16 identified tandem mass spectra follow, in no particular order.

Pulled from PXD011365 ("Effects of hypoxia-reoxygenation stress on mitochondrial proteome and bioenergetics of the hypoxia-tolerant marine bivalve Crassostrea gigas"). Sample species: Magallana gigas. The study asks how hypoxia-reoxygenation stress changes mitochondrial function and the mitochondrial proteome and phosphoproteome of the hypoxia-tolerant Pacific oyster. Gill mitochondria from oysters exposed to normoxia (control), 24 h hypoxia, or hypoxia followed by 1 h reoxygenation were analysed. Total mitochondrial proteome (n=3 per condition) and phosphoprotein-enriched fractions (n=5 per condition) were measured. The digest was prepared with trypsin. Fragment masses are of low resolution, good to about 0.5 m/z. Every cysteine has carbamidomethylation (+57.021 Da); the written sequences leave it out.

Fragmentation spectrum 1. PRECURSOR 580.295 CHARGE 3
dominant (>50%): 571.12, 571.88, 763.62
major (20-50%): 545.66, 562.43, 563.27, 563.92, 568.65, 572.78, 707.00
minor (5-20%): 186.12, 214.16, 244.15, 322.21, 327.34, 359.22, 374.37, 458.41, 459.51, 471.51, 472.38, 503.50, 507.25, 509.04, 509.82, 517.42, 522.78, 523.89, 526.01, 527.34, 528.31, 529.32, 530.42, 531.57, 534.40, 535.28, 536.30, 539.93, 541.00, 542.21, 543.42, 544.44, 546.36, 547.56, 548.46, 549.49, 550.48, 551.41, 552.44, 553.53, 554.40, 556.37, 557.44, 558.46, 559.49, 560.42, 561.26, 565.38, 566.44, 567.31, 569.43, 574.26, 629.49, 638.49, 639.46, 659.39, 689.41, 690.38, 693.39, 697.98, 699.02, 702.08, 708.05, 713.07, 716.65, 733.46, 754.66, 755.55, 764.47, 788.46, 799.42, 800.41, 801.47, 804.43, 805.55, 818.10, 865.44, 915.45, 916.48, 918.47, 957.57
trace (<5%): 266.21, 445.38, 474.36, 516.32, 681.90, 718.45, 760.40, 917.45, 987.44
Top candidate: NVLHTQKNDDELQGK, probability 99%
Fragment matches:
186.12 a2 or y2-H2O
214.16 b2
327.34 b3
445.38 y4
526.01 b9 2+
565.38 b5
574.26 y5
638.49 y11 2+
689.41 y6
690.38 y6 M+1
693.39 b6
707.00 y12 2+
763.62 y13 2+

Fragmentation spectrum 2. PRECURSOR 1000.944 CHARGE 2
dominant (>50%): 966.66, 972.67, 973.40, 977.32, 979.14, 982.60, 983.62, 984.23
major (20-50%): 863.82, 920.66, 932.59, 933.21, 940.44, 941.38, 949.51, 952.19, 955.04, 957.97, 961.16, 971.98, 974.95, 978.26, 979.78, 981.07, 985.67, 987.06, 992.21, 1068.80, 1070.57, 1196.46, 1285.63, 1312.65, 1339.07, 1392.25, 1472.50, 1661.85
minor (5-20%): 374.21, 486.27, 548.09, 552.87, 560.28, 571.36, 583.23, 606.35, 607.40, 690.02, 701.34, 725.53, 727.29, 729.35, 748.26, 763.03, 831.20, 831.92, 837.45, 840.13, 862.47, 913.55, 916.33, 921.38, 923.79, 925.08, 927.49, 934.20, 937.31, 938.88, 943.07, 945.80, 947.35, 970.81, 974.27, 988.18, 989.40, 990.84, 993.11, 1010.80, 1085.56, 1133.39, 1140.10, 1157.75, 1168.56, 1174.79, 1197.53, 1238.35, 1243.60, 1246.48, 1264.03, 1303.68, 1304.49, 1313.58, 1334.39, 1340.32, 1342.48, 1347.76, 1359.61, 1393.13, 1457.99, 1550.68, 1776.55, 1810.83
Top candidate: HSDGEKTGEENEQGEVQK, probability 90%
Fragment matches:
374.21 y3
486.27 y4-NH3
560.28 y5
727.29 a7
932.59 y17 2+
992.21 precursor-H2O 2+
1070.57 b10
1246.48 y11
1347.76 y12
1661.85 y15

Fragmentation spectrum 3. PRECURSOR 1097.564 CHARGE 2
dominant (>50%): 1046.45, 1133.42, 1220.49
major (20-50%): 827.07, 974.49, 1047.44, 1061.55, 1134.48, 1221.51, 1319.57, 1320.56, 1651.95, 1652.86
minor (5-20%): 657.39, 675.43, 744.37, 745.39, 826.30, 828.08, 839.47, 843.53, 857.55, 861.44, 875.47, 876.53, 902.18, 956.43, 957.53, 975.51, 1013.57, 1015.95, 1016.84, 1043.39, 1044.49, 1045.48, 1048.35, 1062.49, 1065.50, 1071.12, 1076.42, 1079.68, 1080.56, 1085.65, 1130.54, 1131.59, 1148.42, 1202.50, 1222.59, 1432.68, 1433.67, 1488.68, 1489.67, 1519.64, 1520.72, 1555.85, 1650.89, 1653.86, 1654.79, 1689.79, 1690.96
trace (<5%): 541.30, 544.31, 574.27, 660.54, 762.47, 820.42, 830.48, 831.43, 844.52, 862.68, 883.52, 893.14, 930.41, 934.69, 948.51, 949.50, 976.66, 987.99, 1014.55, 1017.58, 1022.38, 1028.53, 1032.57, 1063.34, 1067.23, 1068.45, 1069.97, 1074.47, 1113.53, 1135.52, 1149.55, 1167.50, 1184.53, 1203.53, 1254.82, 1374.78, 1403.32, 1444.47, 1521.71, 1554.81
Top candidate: EYVIGLSLVSSPENTEDTIK, probability 99%
Fragment matches:
544.31 b5-H2O
657.39 b6-H2O
675.43 b6
744.37 b7-H2O
745.39 b7-H2O M+1
762.47 b7
820.42 y7
857.55 b8-H2O
875.47 b8
876.53 b8 M+1
902.18 y17 2+
956.43 b9-H2O
957.53 b9-H2O M+1
974.49 b9
975.51 b9 M+1
1028.53 y9-H2O
1046.45 y9
1047.44 y9 M+1
1061.55 b10
1062.49 b10 M+1
1130.54 b11-H2O
1131.59 b11-H2O M+1
1133.42 y10
1134.48 y10 M+1
1202.50 y11-H2O
1220.49 y11
1221.51 y11 M+1
1319.57 y12
1320.56 y12 M+1
1374.78 b13
1432.68 y13
1433.67 y13 M+1
1488.68 b14
1489.67 b14 M+1
1519.64 y14
1520.72 y14 M+1
1689.79 y16
1690.96 y16 M+1

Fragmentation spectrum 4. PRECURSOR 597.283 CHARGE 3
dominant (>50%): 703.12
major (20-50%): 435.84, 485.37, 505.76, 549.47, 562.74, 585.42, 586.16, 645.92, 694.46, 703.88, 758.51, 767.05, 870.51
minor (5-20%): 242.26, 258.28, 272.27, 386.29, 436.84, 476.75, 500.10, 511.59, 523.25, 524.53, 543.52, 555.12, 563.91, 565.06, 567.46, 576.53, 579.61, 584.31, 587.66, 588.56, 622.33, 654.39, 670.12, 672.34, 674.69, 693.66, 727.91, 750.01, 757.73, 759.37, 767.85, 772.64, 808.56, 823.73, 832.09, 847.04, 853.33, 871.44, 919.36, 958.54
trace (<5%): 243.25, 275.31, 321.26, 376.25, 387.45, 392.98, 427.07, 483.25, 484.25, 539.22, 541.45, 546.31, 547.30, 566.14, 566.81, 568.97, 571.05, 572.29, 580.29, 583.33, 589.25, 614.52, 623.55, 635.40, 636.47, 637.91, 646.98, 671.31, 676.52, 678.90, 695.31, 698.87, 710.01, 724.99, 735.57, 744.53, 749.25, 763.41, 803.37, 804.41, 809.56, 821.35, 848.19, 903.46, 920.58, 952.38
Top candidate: SGLQNTGYVPHAEDSSK, probability 99%
Fragment matches:
435.84 y8 2+
485.37 y9 2+
500.10 b5
511.59 y14 3+
549.47 y15 3+
565.06 y5
645.92 y12 2+
703.12 y13 2+
767.05 y14 2+
821.35 b8

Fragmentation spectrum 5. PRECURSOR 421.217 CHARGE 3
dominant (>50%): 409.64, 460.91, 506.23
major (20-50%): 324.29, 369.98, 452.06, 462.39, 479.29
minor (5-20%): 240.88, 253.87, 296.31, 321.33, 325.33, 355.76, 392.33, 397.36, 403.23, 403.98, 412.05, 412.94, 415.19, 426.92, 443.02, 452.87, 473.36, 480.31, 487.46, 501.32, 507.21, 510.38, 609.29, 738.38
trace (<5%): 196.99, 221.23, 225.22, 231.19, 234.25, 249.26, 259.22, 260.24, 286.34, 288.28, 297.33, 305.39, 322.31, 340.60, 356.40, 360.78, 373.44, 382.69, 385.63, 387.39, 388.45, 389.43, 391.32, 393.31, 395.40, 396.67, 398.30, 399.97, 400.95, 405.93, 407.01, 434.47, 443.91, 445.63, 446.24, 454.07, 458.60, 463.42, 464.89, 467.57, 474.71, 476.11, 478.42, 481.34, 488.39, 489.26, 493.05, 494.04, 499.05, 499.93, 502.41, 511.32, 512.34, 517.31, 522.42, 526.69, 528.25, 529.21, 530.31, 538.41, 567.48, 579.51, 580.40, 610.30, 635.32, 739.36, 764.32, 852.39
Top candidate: ELVREENASSK, probability 99%
Fragment matches:
253.87 y5 2+
321.33 y3
324.29 b3-H2O
369.98 b6-H2O 2+
392.33 y4
393.31 y4 M+1
426.92 b7-H2O 2+
452.06 y8-H2O 2+
460.91 y8 2+
462.39 b8-H2O 2+
506.23 y5
507.21 y5 M+1
510.38 y9 2+
635.32 y6

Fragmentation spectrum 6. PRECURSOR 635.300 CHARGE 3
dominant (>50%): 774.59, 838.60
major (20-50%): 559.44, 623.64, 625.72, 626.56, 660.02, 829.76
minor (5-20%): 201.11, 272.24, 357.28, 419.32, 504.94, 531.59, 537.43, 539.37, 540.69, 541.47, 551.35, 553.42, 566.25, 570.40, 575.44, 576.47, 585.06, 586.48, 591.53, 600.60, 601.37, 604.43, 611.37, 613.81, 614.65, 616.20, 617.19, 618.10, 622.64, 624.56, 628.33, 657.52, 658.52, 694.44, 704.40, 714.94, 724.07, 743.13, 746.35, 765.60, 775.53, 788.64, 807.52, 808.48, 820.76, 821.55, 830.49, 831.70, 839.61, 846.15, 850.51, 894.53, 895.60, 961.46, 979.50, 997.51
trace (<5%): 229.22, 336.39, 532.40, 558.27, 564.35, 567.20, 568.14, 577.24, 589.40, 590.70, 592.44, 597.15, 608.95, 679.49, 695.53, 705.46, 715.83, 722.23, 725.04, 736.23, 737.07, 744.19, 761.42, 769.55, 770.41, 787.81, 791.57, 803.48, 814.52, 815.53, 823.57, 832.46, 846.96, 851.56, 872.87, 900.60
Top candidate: DIQTQAHCFVDIDDVK, probability 99%
Fragment matches:
201.11 a2
357.28 b3
559.44 y14 3+
586.48 b5
589.40 y5
660.02 y11 2+
704.40 y6
705.46 y6 M+1
724.07 y12 2+
774.59 y13 2+
803.48 y7
829.76 b14 2+
838.60 y14 2+

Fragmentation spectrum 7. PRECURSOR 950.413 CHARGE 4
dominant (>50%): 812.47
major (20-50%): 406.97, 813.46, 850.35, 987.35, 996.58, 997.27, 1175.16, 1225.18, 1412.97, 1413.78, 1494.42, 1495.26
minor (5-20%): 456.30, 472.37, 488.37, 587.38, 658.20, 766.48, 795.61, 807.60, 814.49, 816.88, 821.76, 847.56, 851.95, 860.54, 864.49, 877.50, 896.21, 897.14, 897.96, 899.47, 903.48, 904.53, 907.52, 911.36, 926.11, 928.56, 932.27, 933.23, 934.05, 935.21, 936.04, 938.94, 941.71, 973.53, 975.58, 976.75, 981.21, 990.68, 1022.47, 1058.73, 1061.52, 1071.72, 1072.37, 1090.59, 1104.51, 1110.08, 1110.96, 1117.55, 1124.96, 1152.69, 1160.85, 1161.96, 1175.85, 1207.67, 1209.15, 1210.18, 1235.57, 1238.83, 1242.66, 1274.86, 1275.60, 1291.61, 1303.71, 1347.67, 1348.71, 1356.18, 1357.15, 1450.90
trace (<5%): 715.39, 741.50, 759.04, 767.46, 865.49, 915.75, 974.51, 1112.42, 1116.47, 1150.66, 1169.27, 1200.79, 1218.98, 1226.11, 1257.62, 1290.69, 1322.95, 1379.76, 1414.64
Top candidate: YLPAEEEEEKENEDEKEEVEMDEYPQDPVTR, probability 99%
Fragment matches:
406.97 y7 2+
472.37 y4
587.38 y5
715.39 y6
812.47 y7
813.46 y7 M+1
975.58 y8
976.75 y8 M+1
996.58 b24 3+
1071.72 b26 3+
1090.59 b9
1104.51 y9
1110.08 b27 3+
1160.85 b19 2+ or y19-H2O 2+
1175.16 y29 3+ or b29 3+
1209.15 b30 3+
1225.18 b20 2+
1290.69 b21 2+
1347.67 b11
1348.71 b11 M+1
1412.97 b23 2+
1494.42 b24 2+

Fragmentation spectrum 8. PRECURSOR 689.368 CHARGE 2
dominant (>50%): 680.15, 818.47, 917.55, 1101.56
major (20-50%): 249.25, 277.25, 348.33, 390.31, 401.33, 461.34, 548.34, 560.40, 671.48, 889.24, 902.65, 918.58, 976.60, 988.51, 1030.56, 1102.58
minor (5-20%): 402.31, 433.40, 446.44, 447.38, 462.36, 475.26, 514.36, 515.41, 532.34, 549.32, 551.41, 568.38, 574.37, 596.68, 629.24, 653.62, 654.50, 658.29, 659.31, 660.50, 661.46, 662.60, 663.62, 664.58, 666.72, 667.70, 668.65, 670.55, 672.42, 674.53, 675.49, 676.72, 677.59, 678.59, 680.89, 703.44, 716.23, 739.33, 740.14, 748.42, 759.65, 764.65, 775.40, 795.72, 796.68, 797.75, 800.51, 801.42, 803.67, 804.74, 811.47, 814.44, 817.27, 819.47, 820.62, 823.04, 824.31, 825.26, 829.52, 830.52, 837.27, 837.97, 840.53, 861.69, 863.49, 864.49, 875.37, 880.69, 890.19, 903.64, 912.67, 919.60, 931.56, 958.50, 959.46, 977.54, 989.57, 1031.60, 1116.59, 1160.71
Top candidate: YIALVDELAGADK, probability 99%
Fragment matches:
249.25 a2
277.25 b2
348.33 b3
390.31 y4
433.40 a4
461.34 y5 or b4
551.41 y11 2+
560.40 b5
574.37 y6
675.49 b6
680.15 precursor-H2O 2+
703.44 y7
800.51 y8-H2O
801.42 y8-NH3
818.47 y8
819.47 y8 M+1
917.55 y9
918.58 y9 M+1
988.51 b9
989.57 b9 M+1
1030.56 y10
1031.60 y10 M+1
1101.56 y11
1102.58 y11 M+1
1116.59 b11

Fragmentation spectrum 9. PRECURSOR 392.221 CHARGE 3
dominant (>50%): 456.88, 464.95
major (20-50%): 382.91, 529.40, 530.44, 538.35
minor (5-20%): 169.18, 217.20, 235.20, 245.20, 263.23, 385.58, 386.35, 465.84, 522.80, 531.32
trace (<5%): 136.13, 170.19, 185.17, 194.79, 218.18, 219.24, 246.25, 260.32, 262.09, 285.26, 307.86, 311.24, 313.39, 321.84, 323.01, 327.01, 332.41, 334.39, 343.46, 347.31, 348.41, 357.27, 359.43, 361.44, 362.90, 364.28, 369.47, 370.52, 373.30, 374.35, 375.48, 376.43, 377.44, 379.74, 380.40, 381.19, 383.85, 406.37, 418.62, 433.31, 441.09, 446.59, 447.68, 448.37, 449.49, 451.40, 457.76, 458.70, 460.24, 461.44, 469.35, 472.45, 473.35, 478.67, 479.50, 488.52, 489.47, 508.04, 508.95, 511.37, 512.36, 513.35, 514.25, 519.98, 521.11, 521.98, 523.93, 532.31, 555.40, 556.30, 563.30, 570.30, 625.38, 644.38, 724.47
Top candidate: VYTSVIDHIK, probability 99%
Fragment matches:
136.13 imm(Y)
235.20 a2
245.20 b2-H2O
263.23 b2
313.39 y5 2+
362.90 y6 2+
386.35 precursor-H2O 3+
406.37 y7 2+
456.88 y8 2+
512.36 y4
513.35 y4 M+1
529.40 y9-H2O 2+
538.35 y9 2+
625.38 y5

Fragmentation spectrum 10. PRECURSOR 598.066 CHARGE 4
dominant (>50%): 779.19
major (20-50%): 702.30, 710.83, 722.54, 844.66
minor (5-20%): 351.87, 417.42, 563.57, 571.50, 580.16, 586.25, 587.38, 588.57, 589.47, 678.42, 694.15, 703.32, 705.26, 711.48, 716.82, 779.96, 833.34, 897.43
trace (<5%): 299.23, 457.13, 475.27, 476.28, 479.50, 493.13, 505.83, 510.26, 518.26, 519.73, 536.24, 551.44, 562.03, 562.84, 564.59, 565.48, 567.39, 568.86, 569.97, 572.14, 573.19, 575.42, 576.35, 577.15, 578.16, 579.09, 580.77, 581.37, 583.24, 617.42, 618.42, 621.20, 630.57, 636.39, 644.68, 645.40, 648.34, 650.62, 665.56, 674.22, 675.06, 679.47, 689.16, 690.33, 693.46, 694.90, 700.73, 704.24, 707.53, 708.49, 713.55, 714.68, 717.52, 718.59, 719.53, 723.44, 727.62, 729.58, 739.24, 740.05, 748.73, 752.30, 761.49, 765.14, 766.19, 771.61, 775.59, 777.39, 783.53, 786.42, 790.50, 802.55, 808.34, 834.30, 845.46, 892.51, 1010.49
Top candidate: ALEAIDRHDLVPLIMPEEAEK, probability 99%
Fragment matches:
351.87 y6 2+
417.42 y7 2+
563.57 b15 3+
702.30 y6
703.32 y6 M+1
722.54 b13 2+
779.19 b14 2+
833.34 y7
834.30 y7 M+1
844.66 b15 2+

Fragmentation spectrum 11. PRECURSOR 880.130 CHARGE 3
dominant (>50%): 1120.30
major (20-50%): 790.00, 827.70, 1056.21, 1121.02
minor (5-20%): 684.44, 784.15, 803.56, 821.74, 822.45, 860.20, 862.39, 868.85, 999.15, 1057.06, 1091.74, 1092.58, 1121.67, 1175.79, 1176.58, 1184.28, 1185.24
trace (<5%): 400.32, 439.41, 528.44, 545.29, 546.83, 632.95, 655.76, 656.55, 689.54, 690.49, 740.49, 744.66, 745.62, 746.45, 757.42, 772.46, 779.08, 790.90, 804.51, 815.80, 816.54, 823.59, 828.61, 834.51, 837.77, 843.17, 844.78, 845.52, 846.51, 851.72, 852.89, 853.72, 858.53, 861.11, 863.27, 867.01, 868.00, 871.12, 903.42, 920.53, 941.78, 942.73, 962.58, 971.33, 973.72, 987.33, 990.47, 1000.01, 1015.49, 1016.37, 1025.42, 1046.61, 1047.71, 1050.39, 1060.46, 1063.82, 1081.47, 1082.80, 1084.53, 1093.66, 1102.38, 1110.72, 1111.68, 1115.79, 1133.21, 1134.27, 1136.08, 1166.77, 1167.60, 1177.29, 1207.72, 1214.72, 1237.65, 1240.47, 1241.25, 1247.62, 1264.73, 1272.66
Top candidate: SALQGANDYIDILGDGTIHPVDLIK, probability 99%
Fragment matches:
400.32 b4
528.44 b6
632.95 y12 2+
684.44 y6
689.54 y13 2+
757.42 b8
790.00 y22 3+
803.56 y15 2+ or y7-H2O
821.74 y7 or y23-H2O 3+
827.70 y23 3+
852.89 b17 2+
860.20 y16 2+
941.78 y17 2+
999.15 y18 2+
1056.21 y19 2+
1091.74 y20 2+
1120.30 y21 2+
1184.28 y22 2+

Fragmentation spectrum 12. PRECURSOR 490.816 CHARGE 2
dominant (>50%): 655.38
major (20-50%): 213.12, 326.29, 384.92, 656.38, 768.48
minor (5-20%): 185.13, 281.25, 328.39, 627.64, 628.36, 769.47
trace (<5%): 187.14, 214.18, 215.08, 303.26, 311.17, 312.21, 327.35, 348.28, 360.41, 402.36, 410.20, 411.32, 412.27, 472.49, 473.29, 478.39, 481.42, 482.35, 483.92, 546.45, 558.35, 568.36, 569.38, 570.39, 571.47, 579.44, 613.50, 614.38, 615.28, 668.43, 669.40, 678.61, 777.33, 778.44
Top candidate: VIIPGVVGAR, probability 99%
Fragment matches:
185.13 a2
213.12 b2
326.29 b3
328.39 y7 2+
384.92 y8 2+
655.38 y7
656.38 y7 M+1
768.48 y8
769.47 y8 M+1

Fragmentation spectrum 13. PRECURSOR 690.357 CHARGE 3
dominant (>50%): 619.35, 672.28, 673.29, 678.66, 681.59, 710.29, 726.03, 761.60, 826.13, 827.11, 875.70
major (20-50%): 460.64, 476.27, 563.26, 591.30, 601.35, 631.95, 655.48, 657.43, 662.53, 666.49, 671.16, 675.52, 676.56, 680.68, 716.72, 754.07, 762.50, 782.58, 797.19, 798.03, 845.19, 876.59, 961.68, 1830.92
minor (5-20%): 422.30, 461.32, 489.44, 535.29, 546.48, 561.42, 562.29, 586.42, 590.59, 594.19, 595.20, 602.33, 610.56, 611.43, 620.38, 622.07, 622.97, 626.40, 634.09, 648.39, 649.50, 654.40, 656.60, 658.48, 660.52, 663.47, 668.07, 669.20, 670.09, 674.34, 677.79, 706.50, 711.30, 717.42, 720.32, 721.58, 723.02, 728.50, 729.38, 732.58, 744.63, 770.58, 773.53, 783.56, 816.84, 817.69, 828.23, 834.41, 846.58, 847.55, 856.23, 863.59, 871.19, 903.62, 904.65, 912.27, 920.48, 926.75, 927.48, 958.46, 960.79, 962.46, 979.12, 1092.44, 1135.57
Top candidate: SGLTFITSGIDGPLFSPTMK, probability 99%
Fragment matches:
476.27 y4
489.44 b10 2+ or y9 2+
563.26 y5
601.35 b6-H2O
619.35 b6
620.38 b6 M+1
631.95 y12 2+
675.52 y13 2+
680.68 b14 2+
710.29 y6
711.30 y6 M+1
720.32 b7
726.03 y14 2+
754.07 b15 2+
782.58 y15 2+
797.19 b16 2+
856.23 y16 2+
920.48 y8
1092.44 y10 or b11

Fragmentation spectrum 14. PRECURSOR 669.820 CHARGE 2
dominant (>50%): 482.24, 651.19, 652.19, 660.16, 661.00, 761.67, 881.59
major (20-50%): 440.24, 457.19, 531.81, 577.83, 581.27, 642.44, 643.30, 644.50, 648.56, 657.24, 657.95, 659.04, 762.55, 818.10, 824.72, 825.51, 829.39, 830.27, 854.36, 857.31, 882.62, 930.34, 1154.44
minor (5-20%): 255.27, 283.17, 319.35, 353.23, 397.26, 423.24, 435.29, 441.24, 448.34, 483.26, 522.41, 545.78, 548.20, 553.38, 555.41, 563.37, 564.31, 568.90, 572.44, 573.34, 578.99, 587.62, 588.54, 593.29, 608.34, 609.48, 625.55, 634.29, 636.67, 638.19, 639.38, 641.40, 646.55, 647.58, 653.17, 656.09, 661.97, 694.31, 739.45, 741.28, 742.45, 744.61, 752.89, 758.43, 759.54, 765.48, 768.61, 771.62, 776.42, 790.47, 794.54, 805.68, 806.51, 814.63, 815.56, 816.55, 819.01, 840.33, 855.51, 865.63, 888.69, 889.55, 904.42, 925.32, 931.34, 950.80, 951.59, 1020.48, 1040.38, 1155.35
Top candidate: AINDACLVYDGK, probability 99%
Fragment matches:
397.26 b4-NH3
457.19 a5
482.24 y4
483.26 y4 M+1
577.83 y10 2+
581.27 y5
661.00 precursor-H2O 2+
694.31 y6
741.28 b7-NH3
758.43 b7
840.33 b8-NH3
854.36 y7
855.51 y7 M+1
857.31 b8
925.32 y8
1020.48 b9
1040.38 y9
1154.44 y10
1155.35 y10 M+1

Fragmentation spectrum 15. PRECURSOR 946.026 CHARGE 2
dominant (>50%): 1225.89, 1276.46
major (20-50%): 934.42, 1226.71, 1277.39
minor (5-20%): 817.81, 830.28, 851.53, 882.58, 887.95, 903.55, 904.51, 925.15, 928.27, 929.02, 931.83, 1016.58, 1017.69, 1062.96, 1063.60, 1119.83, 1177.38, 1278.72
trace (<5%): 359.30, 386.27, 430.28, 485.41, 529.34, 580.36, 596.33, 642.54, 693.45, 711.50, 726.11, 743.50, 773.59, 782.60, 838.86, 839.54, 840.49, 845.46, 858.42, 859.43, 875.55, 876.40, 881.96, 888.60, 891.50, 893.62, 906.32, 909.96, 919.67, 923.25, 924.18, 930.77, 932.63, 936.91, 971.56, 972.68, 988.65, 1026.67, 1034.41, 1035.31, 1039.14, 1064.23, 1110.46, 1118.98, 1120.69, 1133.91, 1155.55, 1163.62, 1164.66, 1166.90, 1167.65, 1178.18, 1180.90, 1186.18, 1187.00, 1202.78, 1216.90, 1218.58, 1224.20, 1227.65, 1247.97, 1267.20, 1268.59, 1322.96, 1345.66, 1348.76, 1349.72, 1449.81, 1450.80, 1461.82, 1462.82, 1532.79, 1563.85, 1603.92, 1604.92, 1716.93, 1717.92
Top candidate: TLINTANFICTIVAAIR, probability 99%
Protein match: DUF1772 domain-containing protein (A0A8W8HSE0)
Fragment matches:
359.30 y3
430.28 y4
529.34 y5
711.50 b7-NH3
743.50 y7
782.60 y14 2+
858.42 b8-NH3
859.43 b8-NH3 M+1
875.55 b8
876.40 b8 M+1
903.55 y8
904.51 y8 M+1
971.56 b9-NH3
972.68 b9-NH3 M+1
988.65 b9
1016.58 y9
1017.69 y9 M+1
1163.62 y10
1164.66 y10 M+1
1345.66 b12-NH3
1348.76 y12
1349.72 y12 M+1
1449.81 y13
1450.80 y13 M+1
1461.82 b13
1532.79 b14
1716.93 b16
1717.92 b16 M+1

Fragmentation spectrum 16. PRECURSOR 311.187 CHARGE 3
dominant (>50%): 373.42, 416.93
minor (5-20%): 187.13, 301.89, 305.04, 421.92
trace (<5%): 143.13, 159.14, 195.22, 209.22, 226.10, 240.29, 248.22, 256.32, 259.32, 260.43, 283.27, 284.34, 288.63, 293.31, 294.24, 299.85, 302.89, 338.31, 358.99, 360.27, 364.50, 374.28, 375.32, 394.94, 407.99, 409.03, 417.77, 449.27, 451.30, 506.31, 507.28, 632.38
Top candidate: VSLDKLEK, probability 99%
Fragment matches:
159.14 a2
187.13 b2
305.04 precursor-H2O 3+
373.42 y6 2+
416.93 y7 2+